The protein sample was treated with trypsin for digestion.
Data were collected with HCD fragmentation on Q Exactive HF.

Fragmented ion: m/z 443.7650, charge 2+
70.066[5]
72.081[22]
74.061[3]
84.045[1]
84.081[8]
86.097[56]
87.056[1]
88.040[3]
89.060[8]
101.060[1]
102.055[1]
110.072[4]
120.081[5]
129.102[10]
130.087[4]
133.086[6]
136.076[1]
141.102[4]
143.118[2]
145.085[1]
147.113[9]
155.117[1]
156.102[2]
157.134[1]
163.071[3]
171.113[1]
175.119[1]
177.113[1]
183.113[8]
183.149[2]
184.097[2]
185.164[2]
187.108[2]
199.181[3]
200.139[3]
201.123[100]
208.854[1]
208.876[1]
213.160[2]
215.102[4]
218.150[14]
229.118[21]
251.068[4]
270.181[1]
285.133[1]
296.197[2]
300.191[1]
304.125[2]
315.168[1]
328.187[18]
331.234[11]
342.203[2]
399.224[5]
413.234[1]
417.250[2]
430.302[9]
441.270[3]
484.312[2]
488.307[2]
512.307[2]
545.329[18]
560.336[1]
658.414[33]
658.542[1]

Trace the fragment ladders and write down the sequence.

Neutral mass 885.515 Da (precursor m/z 443.7650, 2+).

y series, C-terminal end first, starting from the mass of water plus a proton (19.018):
y1 147.113: +128.095 = K
y2 218.150: +71.037 = A
y3 331.234: +113.084 = L/I
y4 430.302: +99.068 = V
y5 545.329: +115.027 = D
y6 658.414: +113.085 = L/I
Interval from the last y ion to the full peptide (MH+): 228.11 = possibly D + L/I, or E + V, or M + P

b series, read from the N-terminus, beginning at a proton (1.007):
b2 229.118: +228.111 = possibly D + L/I, or E + V, or M + P
b3 342.203: +113.085 = L/I

Combined: [gap 228.111]LDVLAK. These steps give only the mass of each gap. Read L as L or I.

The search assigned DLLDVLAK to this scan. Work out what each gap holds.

228.111 Da is DL, whose residues add up to 228.111.
Total: 885.517 Da calculated, 885.515 Da from the precursor.

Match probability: 99%
Fragment matches: 201.123 [a2], 86.097 [imm L/I], 658.414 [y6], 72.081 [imm V], 229.118 [b2], 545.329 [y5], 328.187 [internal-LDV], 218.150 [y2], 331.234 [y3], 129.102 [y1-H2O], 147.113 [y1], 430.302 [y4], 84.081 [imm K-NH3], 399.224 [internal-DVLA], 215.102 [internal-DV], 130.087 [y1-NH3], 88.040 [a1], 200.139 [y2-H2O], 441.270 [internal-LLDV], 213.160 [internal-VL], 185.164 [internal-VL-CO], 187.108 [internal-DV-CO], 342.203 [b3]